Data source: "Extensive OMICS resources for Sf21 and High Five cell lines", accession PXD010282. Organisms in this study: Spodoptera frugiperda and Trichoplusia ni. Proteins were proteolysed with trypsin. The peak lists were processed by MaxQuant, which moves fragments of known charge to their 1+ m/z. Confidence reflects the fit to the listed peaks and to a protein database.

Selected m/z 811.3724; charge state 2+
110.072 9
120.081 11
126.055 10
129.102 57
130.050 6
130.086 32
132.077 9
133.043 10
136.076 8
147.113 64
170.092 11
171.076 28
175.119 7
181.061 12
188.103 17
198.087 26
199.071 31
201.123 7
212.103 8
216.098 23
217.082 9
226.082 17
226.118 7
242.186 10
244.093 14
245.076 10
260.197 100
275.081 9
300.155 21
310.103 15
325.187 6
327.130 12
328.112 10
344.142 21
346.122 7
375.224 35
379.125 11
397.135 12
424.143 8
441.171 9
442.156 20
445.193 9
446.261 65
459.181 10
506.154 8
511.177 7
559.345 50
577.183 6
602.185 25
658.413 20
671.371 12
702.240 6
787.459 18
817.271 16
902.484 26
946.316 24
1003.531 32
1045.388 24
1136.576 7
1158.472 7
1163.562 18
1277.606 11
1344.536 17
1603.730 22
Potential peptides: {"QSENC[Carbamidomethyl]TDEVIADLK": "99%"}
Theoretical neutral mass: 1620.7301 Da
Residues the ladder does not order: Q1-S2
Fragment ions: 129.102 = y1-H2O | 130.086 = y1-NH3 | 133.043 = imm C(cam) | 147.113 = y1 | 188.103 = a2 | 198.087 = b2-H2O | 199.071 = b2-NH3 | 216.098 = b2 | 217.082 = int. SE | 226.082 = int. EN-H2O | 242.186 = y2-H2O | 244.093 = int. EN | 245.076 = int. DE | 260.197 = y2 | 275.081 = int. NC[Carbamidomethyl] | 300.155 = int. IAD | 327.130 = b3-H2O | 328.112 = b3-NH3 | 346.122 = int. TDE | 375.224 = y3 | 441.171 = b4-H2O | 442.156 = b4-NH3 | 445.193 = int. TDEV | 446.261 = y4 | 459.181 = b4 | 506.154 = int. C[Carbamidomethyl]TDE | 559.345 = y5 | 602.185 = b5-NH3 | 658.413 = y6 | 787.459 = y7 | 817.271 = b7-H2O | 902.484 = y8 | 946.316 = b8-H2O | 1003.531 = y9 | 1045.388 = b9-H2O | 1158.472 = b10-H2O | 1163.562 = y10 | 1277.606 = y11 | 1344.536 = b12-H2O